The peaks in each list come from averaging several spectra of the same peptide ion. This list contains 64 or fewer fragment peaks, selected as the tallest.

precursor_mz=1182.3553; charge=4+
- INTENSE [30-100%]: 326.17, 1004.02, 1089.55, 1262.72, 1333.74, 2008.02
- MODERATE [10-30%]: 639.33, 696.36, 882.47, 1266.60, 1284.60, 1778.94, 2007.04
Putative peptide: VSFSYDGN(+0.98)TVTLPVEIAEGLTAGQVGLPMGMSGIAPVLAGAHLEDLK
Certainty: tentative, 55%
Other contenders: none
Fragment annotation:
1262.72  y12
326.17  internal PVE
1004.02  y20^2+
1333.74  y13
2008.02  y20 13C
882.47  y8
2007.04  y20
639.33  internal PVEIAE
1778.94  y18

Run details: Material from Escherichia coli was analysed. The experiment used HCD for fragmentation.